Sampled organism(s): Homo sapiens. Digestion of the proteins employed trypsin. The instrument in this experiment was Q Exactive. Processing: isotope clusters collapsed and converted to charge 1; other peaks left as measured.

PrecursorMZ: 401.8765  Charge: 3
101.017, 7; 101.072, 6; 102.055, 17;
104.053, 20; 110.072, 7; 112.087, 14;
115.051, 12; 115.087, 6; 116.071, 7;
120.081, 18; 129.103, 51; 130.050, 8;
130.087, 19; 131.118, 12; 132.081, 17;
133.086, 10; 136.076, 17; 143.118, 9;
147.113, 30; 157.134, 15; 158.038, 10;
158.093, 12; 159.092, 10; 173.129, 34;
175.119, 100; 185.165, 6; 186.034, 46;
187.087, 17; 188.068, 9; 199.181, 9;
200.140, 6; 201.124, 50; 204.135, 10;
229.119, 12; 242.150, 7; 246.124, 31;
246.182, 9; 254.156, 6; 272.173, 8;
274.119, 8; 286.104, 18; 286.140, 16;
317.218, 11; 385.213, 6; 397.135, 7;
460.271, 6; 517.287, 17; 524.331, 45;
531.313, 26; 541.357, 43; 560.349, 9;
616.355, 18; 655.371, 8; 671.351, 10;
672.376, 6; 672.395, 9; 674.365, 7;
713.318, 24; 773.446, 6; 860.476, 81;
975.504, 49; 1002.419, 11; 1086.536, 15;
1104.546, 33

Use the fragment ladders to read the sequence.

The precursor at m/z 401.8765, charge 3+, has a neutral mass of 1202.608 Da.

y-ion series, C-terminus onward, starting at 19.018 (water plus a proton):
y1 175.119: +156.101 = R
y 541.357: +366.238 = residues not identified by this step
y 672.395: +131.038 = M
y 773.446: +101.051 = T
y 860.476: +87.030 = S
y 975.504: +115.028 = D
y 1104.546: +129.042 = E
Last y -> MH+ (whole peptide): 99.07 = V

What the steps support is VEDSTM[366.238 Da]R; they leave the rest open.

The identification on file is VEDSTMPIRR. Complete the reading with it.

- PIR: calculated 366.238, observed 366.238
The peptide's calculated mass is 1202.608 Da.

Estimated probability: 0.99
Peak annotations: 102.055 (E immonium) | 104.053 (M immonium) | 112.087 (R-NH3 immonium) | 158.093 (y1-NH3) | 175.119 (y1) | 201.124 (a2) | 229.119 (b2) | 524.331 (y4-NH3) | 541.357 (y4) | 655.371 (y5-NH3) | 672.395 (y5) | 773.446 (y6) | 860.476 (y7) | 975.504 (y8) | 1086.536 (y9-H2O) | 1104.546 (y9)